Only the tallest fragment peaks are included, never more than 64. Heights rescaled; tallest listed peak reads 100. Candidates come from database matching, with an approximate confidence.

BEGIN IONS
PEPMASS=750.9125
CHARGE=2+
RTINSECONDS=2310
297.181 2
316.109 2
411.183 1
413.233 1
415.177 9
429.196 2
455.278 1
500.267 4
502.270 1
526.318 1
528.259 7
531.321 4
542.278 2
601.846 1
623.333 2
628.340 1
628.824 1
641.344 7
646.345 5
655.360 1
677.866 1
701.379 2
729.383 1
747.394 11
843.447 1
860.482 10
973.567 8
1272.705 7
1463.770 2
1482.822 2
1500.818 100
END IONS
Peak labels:
531.321: y4
646.345: y5 +D
747.394: y6 +T
860.482: y7 +L
973.567: y8 +L
1272.705: y11 +ADI
701.379: y12^2 +E
415.177: b4
528.259: b5 +I
641.344: b6 +L
628.340: b11^2
677.866: b12^2 +V
729.383: y6-18
843.447: y7-17
623.333: b6-18
500.267: a5
1500.818: p
316.109: EAD internal
413.233: ADIL internal
429.196: EADI internal
Interpretation: VEADILLTDERVK - 0.99
Modified residues: none | Elemental formula: C65H113N17O23 | Intensity explained: 92% | Cleavages seen: 10 of 12 | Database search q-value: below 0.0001 | Order not shown by the fragments: A3-D4, E10-R11

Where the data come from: The digesting enzyme was trypsin.